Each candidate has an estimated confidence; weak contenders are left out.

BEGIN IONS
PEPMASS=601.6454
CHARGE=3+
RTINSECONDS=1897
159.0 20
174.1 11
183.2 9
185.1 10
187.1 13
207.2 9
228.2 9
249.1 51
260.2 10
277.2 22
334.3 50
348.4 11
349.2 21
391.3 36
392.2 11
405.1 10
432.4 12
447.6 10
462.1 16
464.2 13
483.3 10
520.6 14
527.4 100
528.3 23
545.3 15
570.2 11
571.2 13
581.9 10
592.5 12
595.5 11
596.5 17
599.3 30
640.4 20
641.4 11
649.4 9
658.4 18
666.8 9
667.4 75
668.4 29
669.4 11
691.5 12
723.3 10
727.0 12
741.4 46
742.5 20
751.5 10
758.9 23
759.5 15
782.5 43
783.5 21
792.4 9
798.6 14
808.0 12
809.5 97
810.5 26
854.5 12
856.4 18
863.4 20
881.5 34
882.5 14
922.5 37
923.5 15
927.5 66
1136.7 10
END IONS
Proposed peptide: NM(+15.99)SHLPIIVDPSHAAGK
Match probability: 99%
PTMs: oxidation on M2 | Elemental formula: C78H127N23O24S | Monoisotopic mass: 1801.9145 Da | Intensity explained: 38% | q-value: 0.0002 | Protein's organism: Ruminiclostridium cellulolyticum | Order not fixed by the main ion series: N1-S3, H4-L5, P6-I7, H13-K17
Identified fragments:
| m/z | ion |
|---|---|
| 483.3 | y5 |
| 570.2 | y6 +S |
| 667.4 | y7 +P |
| 334.3 | y7++ |
| 782.5 | y8 +D |
| 881.5 | y9 +V |
| 349.2 | b3 +NM(+15.99)S |
| 599.3 | b5 +HL |
| 809.5 | b7 +PI |
| 922.5 | b8 +I |
| 462.1 | b8++ |
| 1136.7 | b10 +VD |
| 187.1 | y2-NH3 |
| 649.4 | y7-H2O |
| 783.5 | y8 isotope |
| 810.5 | b7 isotope |
| 882.5 | y9 isotope |
| 923.5 | b8 isotope |

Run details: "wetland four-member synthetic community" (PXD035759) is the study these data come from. Sample conditions: organism: Ruminiclostridium cellulolyticum + Desulfovibrio vulgaris + Methanospirillum hungatei + Methanosaeta concilii; strain: H10 + Hildenborough + JF-1 + GP6; material: cells (quad-culture cell pellet); medium: modified VM medium with 10 g/L cellulose. The digestion used trypsin. Fragmentation was carried out by HCD, with LTQ Orbitrap Elite as the instrument. Low-resolution MS/MS; allow 0.5 m/z on fragment masses.